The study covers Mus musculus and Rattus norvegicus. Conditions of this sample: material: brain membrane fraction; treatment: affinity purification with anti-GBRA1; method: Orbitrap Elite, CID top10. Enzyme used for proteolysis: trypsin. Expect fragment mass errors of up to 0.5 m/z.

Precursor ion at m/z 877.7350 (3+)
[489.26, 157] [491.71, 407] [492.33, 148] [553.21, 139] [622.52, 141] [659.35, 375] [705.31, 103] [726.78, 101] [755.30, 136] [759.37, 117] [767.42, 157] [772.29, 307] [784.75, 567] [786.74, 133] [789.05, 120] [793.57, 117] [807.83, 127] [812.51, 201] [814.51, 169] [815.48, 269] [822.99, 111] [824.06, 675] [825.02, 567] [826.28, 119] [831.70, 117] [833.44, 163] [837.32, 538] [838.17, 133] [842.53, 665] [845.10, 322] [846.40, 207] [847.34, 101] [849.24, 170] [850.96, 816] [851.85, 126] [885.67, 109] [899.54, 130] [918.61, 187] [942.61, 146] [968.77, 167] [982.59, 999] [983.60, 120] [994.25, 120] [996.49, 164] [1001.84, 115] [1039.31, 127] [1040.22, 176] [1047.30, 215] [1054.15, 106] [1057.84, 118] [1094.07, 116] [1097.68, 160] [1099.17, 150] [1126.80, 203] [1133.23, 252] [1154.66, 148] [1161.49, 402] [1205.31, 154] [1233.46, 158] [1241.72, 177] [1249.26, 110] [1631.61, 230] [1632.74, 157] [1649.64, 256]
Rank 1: (fo)-HGSGADSDYENTQSGDPLLGLEGKR [0.75] or HGS(fo)GADSDYENTQSGDPLLGLEGKR [0.10]
From protein: ARF GTPase-activating protein GIT1 (Git1, Q68FF6); Organism: Mus musculus; Neutral mass: 2630.183 Da
Ion assignments for the leading candidate: 489.26 (y4) | 659.35 (y6 +GL) | 772.29 (y7 +L) | 885.67 (y8 +L) | 982.59 (y9 +P) | 1154.66 (y11 +GD) | 1241.72 (y12 +S) | 996.49 (y18²⁺) | 1040.22 (y19²⁺ +S) | 1133.23 (y21²⁺ +AD) | 1205.31 (y23²⁺ +SG) | 1233.46 (y24²⁺ +G) | 822.99 (y24³⁺) | 553.21 (b6) | 755.30 (b8 +SD) | 1047.30 (b10 +YE) | 1649.64 (b16) | 1631.61 (b16-H2O) | 1097.68 (y10 or y20²⁺) | 1161.49 (b11 or y22²⁺) | 983.60 (y9 isotope) | 1632.74 (b16-H2O isotope)